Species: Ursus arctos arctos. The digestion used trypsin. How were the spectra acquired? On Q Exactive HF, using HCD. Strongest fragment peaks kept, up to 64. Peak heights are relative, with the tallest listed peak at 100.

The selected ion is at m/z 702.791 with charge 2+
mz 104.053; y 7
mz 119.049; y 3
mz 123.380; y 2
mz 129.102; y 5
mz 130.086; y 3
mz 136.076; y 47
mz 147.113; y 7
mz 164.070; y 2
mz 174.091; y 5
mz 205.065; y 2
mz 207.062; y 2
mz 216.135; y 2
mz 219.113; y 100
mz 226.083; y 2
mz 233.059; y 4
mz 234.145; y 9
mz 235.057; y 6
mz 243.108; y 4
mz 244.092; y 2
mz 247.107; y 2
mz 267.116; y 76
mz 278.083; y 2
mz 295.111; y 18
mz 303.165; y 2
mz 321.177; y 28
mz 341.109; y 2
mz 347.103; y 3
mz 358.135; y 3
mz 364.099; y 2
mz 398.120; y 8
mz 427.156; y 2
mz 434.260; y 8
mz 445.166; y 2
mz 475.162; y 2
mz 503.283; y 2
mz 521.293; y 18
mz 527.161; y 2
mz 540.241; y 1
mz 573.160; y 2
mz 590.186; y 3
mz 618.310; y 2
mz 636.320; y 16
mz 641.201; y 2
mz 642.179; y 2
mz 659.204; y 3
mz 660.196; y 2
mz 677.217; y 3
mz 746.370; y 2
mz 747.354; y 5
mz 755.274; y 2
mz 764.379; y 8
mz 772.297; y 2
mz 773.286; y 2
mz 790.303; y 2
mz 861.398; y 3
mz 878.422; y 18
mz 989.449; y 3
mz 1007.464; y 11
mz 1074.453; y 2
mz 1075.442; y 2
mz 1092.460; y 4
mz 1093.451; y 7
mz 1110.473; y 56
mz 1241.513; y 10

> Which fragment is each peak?
147.11 = y1 +K; 234.15 = y2 +S; 321.18 = y3 +S; 434.26 = y4 +I; 521.29 = y5 +S; 636.32 = y6 +D; 764.38 = y7 +Q; 878.42 = y8 +N; 1007.46 = y9 +E; 1110.47 = y10 +C; 1241.51 = y11 +M; 295.11 = b2 +YM; 398.12 = b3 +C; 527.16 = b4 +E; 641.20 = b5 +N; 129.10 = y1-H2O; 130.09 = y1-NH3; 216.14 = y2-H2O; 303.17 = y3-H2O; 503.28 = y5-H2O; 618.31 = y6-H2O; 746.37 = y7-H2O; 747.35 = y7-NH3; 861.40 = y8-NH3; 989.45 = y9-H2O; 1092.46 = y10-H2O; 1093.45 = y10-NH3; 267.12 = a2; 205.07 = int CE-CO; 207.06 = int MC-CO; 226.08 = int EN-H2O; 233.06 = int CE; 235.06 = int MC; 243.11 = int NQ; 244.09 = int EN; 347.10 = int CEN; 358.14 = int NQD; 364.10 = int MCE; 445.17 = int NQDS; 475.16 = int CENQ; 104.05 = imm(M); 136.08 = imm(Y)

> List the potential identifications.
YMCENQDSISSK
Probability: 99%

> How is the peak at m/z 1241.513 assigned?
The ion at m/z 1241.513 is y11, corresponding to the last 11 residues (MCENQDSISSK), charge 1+.

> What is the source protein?
Albumin (ALB, A0A452QRW5, Ursus americanus), residues 284 to 295; number of other genes with the same peptide: 1.

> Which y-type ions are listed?
y1, y2, y3, y4, y5, y6, y7, y8, y9, y10 and y11.

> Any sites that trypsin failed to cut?
Missed cleavages: none.